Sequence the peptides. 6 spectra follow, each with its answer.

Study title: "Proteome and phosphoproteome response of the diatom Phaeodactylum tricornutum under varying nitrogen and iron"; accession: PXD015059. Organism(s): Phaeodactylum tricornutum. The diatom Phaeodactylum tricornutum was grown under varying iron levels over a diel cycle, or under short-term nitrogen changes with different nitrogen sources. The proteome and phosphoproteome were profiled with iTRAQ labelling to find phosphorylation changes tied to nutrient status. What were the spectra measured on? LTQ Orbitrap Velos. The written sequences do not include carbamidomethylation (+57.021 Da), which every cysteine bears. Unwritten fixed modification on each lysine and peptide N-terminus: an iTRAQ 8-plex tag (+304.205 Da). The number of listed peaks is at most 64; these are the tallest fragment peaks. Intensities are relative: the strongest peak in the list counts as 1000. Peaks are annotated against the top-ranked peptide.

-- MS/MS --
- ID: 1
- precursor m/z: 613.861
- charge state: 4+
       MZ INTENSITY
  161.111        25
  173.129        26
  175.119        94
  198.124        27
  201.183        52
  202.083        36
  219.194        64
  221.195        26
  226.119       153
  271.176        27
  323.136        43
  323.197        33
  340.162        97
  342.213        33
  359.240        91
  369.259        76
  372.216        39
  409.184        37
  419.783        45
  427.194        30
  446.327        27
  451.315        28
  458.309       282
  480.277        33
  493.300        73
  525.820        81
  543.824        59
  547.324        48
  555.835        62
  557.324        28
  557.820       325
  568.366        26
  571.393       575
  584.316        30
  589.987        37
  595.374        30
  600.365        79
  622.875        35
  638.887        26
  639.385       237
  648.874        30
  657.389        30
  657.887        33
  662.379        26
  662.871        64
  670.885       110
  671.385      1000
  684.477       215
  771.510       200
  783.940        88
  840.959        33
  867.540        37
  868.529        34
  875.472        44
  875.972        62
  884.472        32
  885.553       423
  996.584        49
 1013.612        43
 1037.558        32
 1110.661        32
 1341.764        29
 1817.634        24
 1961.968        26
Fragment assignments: 175.119 y1 +R, 359.240 y3 +AL, 458.309 y4 +V, 571.393 y5 +I, 684.477 y6 +I, 771.510 y7 +S, 885.553 y8 +N, 1013.612 y9 +Q, 1110.661 y10 +P, 555.835 y10 2+, 369.259 b1 2+ +K, 419.783 b2 2+ +T, 493.300 b3 2+ +M(ox), 557.820 b4 2+ +E, 1341.764 b6 +IN, 671.385 b6 2+, 783.940 b8 2+ +PQ, 840.959 b9 2+ +N, 884.472 b10 2+ +S, 271.176 y2-NH3, 342.213 y3-NH3, 867.540 y8-H2O, 868.529 y8-NH3, 996.584 y9-NH3, 547.324 y10-NH3 2+, 662.379 b6-H2O 2+, 662.871 b6-NH3 2+, 875.472 b10-H2O 2+, 875.972 b10-NH3 2+, 198.124 PQ-CO internal, 202.083 NS internal, 226.119 PQ internal, 340.162 NPQ internal, 427.194 PQNS internal
Assignment: KTM(ox)EINPQNSIIVALR isolated at M+1 (0.99)

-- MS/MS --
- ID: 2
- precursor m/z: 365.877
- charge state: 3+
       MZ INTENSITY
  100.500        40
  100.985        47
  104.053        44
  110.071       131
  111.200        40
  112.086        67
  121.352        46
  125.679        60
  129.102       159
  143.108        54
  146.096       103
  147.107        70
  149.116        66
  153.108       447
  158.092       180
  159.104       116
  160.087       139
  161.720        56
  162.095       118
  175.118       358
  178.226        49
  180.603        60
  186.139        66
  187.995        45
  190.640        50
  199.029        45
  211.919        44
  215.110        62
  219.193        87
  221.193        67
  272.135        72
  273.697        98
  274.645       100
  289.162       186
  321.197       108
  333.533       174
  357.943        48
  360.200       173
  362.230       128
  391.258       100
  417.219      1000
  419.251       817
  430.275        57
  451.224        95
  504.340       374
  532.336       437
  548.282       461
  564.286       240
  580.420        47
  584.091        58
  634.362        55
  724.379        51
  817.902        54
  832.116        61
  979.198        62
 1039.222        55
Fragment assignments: 175.118 y1 +R, 289.162 y3 +GG, 360.200 y4 +A, 180.603 y4 2+, 417.219 y5 +G, 564.286 y6 +F, 362.230 b1 +G, 419.251 b2 +G, 532.336 b3 +L, 158.092 y1-NH3, 215.110 y2-NH3, 272.135 y3-NH3, 391.258 a2, 504.340 a3, 112.086 Imm-R-NH3
Assignment: GGLFGAGGR (0.99)

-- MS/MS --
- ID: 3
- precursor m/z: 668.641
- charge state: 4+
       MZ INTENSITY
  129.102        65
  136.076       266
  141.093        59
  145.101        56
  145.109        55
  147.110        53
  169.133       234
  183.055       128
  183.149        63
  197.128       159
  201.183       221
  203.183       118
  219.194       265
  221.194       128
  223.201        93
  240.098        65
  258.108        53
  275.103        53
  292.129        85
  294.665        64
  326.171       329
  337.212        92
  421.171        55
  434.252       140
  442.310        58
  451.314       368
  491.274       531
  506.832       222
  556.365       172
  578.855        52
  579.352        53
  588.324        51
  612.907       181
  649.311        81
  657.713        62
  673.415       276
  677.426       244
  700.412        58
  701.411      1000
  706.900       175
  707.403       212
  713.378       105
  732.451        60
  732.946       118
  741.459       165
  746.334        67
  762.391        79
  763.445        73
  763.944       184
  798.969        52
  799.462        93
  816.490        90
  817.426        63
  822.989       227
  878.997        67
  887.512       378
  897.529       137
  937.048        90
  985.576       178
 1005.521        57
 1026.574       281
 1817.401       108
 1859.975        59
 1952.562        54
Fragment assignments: 451.314 y1 +K, 442.310 y2 2+ +K, 506.832 y3 2+ +E, 556.365 y4 2+ +V, 612.907 y5 2+ +L, 677.426 y6 2+ +E, 741.459 y7 2+ +Q, 822.989 y8 2+ +Y, 887.512 y9 2+ +E, 937.048 y10 2+ +V, 985.576 y11 2+ +P, 434.252 b1 +E, 491.274 b2 +G, 588.324 b3 +P, 701.411 b4 +I, 897.529 b6 +PV, 1026.574 b7 +E, 732.451 y7-H2O 2+, 732.946 y7-NH3 2+, 878.997 y9-NH3 2+, 673.415 a4, 169.133 PV-CO internal, 197.128 PV internal, 240.098 QE-H2O internal, 258.108 QE internal, 292.129 YQ internal, 326.171 PVE internal, 421.171 EYQ internal, 746.334 PVEYQE internal, 136.076 Imm-Y
Assignment: EGPIPVEYQELVEKK isolated at M+1 (0.99)

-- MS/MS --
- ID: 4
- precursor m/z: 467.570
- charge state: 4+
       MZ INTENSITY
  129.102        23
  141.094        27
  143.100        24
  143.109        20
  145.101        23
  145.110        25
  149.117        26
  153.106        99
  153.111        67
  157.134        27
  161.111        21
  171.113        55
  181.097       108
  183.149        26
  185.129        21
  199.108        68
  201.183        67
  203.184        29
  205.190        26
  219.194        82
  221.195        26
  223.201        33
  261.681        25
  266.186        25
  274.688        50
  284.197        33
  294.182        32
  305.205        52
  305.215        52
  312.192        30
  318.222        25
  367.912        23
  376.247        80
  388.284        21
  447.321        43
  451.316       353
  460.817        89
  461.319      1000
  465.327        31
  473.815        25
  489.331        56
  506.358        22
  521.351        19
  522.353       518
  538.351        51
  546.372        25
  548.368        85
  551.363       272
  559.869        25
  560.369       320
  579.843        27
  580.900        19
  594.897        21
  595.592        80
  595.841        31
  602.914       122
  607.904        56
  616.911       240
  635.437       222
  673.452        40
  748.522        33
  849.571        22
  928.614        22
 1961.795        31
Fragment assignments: 451.316 y1 +K, 522.353 y2 +A, 261.681 y2 2+, 635.437 y3 +L, 318.222 y3 2+, 748.522 y4 +I, 849.571 y5 +T, 473.815 y6 2+ +P, 376.247 b1 +A, 489.331 b2 +I, 461.319 b3 2+ +K, 560.369 b5 2+ +PT, 616.911 b6 2+ +I, 673.452 b7 2+ +L, 928.614 y6-H2O, 551.363 b5-H2O 2+, 607.904 b6-H2O 2+, 157.134 LA-CO internal, 171.113 PT-CO internal, 181.097 PT-H2O internal, 185.129 LA internal, 199.108 PT internal, 294.182 PTI-H2O internal, 312.192 PTI internal, 305.215 tag ion
Assignment: AIKPTILAK (0.99)

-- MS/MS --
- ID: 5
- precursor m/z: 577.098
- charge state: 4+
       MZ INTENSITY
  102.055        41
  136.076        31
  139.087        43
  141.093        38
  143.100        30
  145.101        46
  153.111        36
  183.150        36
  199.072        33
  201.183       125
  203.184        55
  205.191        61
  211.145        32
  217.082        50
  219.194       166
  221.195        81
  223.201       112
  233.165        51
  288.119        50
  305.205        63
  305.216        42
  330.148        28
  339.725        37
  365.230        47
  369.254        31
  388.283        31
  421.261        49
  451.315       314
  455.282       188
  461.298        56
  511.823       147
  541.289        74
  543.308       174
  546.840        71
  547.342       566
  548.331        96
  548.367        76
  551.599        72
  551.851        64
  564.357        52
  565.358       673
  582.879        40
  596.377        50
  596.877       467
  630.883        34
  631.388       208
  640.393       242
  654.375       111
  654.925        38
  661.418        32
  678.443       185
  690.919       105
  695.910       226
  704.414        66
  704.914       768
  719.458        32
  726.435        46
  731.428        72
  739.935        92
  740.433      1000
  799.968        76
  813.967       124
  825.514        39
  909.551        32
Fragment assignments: 451.315 y1 +K, 565.358 y2 +N, 678.443 y3 +L, 339.725 y3 2+, 825.514 y4 +F, 909.551 b3 +KGD, 455.282 b3 2+, 511.823 b4 2+ +I, 547.342 b5 2+ +A, 596.877 b6 2+ +V, 640.393 b7 2+ +S, 704.914 b8 2+ +E, 740.433 b9 2+ +A, 813.967 b10 2+ +F, 548.331 y2-NH3, 661.418 y3-NH3, 631.388 b7-H2O 2+, 695.910 b8-H2O 2+, 731.428 b9-H2O 2+, 199.072 SE-H2O internal, 217.082 SE internal, 288.119 SEA internal, 102.055 Imm-E, 305.216 tag ion
Assignment: KGDIAVSEAFLNK isolated at M+1 (0.99)

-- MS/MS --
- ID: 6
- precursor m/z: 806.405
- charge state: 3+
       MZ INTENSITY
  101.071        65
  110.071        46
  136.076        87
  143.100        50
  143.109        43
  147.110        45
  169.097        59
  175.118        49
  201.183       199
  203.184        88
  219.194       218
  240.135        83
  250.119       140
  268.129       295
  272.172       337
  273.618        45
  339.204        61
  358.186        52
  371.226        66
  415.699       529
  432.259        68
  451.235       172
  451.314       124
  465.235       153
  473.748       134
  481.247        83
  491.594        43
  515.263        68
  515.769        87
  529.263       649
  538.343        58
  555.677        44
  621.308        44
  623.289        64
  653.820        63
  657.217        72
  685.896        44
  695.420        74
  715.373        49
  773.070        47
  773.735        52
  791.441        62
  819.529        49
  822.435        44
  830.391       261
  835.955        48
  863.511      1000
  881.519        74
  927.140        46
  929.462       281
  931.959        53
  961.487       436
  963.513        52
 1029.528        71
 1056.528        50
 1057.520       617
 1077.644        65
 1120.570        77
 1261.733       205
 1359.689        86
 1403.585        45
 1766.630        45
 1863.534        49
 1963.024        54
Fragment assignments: 175.118 y1 +R, 272.172 y2 +P, 623.289 y5 +IAS(ph), 961.487 y9, 481.247 y9 2+, 1359.689 y13, 715.373 b4, 358.186 b4 2+, 830.391 b5 +D, 415.699 b5 2+, 929.462 b6 +V, 465.235 b6 2+, 1057.520 b7 +Q, 529.263 b7 2+, 621.308 b9 2+ +PS, 695.420 y7-H3PO4, 863.511 y9-H3PO4, 432.259 y9-H3PO4 2+, 1077.644 y11-H3PO4, 1261.733 y13-H3PO4, 1029.528 a7, 169.097 PA internal, 240.135 PAA internal, 339.204 PAAV internal, 101.071 Imm-Q, 110.071 Imm-H
Assignment: GHTDDVQPSTIPAAVIAS(ph)PR isolated at M+1 (0.99)